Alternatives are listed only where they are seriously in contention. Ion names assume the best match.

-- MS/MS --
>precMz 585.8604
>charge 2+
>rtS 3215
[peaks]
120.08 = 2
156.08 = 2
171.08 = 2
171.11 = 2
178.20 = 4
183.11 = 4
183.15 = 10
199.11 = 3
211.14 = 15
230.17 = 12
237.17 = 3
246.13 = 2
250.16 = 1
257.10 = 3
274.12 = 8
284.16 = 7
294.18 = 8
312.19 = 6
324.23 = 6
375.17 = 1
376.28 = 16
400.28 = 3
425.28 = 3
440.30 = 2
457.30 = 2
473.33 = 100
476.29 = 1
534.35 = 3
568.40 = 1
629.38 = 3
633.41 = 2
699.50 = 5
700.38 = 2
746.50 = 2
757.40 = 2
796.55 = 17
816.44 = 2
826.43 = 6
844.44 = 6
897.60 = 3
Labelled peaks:
  376.28 y1
  473.33 y2
  699.50 y4
  796.55 y5
  897.60 y6
  274.12 b2
  375.17 b3
  568.40 y3-H2O
  440.30 y6-H2O^2+
  246.13 a2
  171.11 internal-TP-CO
  183.15 internal-PL-CO
  199.11 internal-TP
  211.14 internal-PL
  294.18 internal-TPL-H2O
  312.19 internal-TPL
  324.23 internal-PLL
  425.28 internal-TPLL
  230.17 tag ion
Proposed sequence: LC[+57.0215]TPLLPK[+229.1629] 99%
PTMs: carbamidomethylation on C2 and a TMT 6/10/11-plex tag on K8
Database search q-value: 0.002
Taxon: Mus musculus
Precursor neutral mass: 1169.706 Da

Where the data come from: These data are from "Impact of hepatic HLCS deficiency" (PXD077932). Taxon: Mus musculus. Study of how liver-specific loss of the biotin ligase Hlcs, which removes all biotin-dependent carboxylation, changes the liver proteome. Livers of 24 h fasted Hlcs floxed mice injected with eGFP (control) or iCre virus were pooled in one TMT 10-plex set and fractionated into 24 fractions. Recorded for this sample: run type: fraction series; material: liver; genotype: Hlcs floxed; time: 24 h fasted; tmt mix: eGFP-injected control and iCre-injected Hlcs liver knockout; fraction: 6. The peptides result from digestion with trypsin. Peptides were fragmented with HCD and the spectra were recorded on Orbitrap Fusion Lumos.